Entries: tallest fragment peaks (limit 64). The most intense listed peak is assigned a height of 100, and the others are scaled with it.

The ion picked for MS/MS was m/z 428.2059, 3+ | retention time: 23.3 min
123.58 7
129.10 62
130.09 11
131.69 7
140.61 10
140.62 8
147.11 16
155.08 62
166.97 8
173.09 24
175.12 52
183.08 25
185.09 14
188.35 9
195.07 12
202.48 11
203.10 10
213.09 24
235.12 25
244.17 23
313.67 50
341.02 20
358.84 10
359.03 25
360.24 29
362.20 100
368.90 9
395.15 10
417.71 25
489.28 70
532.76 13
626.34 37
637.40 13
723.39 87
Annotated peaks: 175.12 is y1 +R | 360.24 is y3 +GK | 489.28 is y4 +E | 626.34 is y5 +H | 313.67 is y5^2+ | 723.39 is y6 +P | 362.20 is y6^2+ | 417.71 is y7-H2O^2+ | 532.76 is y9-H2O^2+ | 183.08 is b2-H2O | 173.09 is a2 | 235.12 is internal PH
Interpretation: EAETEPHEGKR
Assignment confidence: 99%
Modified residues: none; Chemical formula: C52H83N17O21; Mass error: +0.7 ppm; Share of listed intensity explained: 58%; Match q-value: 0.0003; Source protein: Protein BUD31 homolog (BUD31, P41223); Order taken from the database: E1-E5, G9-K10

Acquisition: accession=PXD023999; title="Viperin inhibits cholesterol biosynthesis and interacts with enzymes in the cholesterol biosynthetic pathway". Derived from Homo sapiens. The sample: strain: HEK293T; material: cells; genotype: 3x-FLAG empty vector; treatment: anti-FLAG pull-down; extract: anti-FLAG immunoprecipitation. Peptides were generated by digestion with trypsin. Which instrument and fragmentation? Orbitrap Fusion and HCD.